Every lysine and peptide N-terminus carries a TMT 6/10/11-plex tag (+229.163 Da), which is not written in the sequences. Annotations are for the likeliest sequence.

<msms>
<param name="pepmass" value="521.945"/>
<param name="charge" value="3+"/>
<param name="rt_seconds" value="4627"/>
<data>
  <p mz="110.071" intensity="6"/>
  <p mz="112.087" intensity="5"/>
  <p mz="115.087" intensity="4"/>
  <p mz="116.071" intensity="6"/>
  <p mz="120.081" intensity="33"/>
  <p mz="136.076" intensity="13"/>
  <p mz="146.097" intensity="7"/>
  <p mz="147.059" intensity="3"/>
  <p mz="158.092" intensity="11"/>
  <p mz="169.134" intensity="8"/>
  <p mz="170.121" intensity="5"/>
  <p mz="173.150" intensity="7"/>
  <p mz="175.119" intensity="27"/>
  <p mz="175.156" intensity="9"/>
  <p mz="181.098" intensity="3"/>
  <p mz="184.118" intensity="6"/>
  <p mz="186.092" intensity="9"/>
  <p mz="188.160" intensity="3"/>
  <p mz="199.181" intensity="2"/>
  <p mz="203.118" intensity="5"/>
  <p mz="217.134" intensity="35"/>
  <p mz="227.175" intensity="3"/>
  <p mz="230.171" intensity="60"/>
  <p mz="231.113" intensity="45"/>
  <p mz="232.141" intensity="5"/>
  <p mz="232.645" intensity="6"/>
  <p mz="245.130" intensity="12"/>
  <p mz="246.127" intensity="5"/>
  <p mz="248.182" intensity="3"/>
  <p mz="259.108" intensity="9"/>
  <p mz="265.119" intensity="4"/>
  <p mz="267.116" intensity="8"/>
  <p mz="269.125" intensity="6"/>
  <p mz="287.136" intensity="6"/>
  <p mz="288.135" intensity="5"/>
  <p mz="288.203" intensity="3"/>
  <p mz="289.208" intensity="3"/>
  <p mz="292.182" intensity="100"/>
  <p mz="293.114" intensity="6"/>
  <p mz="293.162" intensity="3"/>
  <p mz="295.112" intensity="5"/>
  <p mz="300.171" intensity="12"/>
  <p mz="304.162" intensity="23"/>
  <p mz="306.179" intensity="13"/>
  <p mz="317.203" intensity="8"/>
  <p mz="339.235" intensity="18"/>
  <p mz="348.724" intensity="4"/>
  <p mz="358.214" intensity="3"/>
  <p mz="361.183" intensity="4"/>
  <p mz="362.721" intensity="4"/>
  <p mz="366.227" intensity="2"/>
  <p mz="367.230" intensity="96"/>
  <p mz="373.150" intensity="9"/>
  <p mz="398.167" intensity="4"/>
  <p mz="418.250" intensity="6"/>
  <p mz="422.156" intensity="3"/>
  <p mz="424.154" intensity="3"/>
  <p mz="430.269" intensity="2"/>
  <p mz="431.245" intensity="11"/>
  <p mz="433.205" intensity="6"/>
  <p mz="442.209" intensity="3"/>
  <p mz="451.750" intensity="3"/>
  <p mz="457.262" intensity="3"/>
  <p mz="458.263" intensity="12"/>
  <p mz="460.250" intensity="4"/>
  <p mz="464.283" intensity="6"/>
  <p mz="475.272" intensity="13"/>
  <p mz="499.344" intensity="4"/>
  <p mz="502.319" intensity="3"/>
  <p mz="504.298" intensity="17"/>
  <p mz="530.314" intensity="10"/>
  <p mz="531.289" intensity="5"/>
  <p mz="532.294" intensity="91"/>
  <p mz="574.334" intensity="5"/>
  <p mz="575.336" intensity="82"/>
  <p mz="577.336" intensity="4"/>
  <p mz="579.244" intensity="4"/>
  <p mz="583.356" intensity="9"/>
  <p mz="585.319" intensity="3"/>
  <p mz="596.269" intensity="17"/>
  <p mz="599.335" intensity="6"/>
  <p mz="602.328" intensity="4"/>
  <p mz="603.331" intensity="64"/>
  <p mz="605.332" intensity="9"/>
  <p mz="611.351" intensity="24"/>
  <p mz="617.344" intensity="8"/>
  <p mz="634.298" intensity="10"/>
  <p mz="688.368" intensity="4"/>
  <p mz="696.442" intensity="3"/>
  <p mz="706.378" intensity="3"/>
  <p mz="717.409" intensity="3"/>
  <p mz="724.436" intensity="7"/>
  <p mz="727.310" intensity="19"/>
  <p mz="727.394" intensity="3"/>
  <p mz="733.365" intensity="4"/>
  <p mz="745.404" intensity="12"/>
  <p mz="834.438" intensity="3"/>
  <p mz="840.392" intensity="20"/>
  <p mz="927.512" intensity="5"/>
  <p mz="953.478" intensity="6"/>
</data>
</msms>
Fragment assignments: y1 = 175.119 | y2 = 304.162 | y3 = 433.205 | y4 = 596.269 | y5 = 727.310 | y6 = 840.392 | y7 = 953.478 | b1 = 367.230 | b1^2 = 184.118 | b2 = 464.283 | b2^2 = 232.645 | b3 = 611.351 | b3^2 = 306.179 | b4 = 724.436 | b4^2 = 362.721 | y1-NH3 = 158.092 | y2-NH3 = 287.136 | y4-NH3 = 579.244 | a1 = 339.235 | a3 = 583.356 | a4 = 696.442 | int(PFI) = 358.214 | int(YEE) = 422.156 | int(MYE) = 424.154 | imm H = 110.071 | imm R-NH3 = 112.087 | imm F = 120.081 | imm Y = 136.076 | cleaved tag = 230.171
Putative peptide: HPFILMYEER (prob. 99%)
Modifications: only the fixed ones; Protein: Dual specificity mitogen-activated protein kinase kinase 4 (MAP2K4, P45985); Residues whose order the peaks leave open: none

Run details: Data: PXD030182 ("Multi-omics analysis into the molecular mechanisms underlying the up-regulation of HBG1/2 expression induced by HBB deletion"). Organism(s): Homo sapiens. Recorded for this sample: strain: HUDEP2; material: cells; mixed conditions: wild type and HBB knockout. Proteins were cut into peptides with trypsin. For these measurements the instrument was LTQ Orbitrap and fragmentation was done by HCD.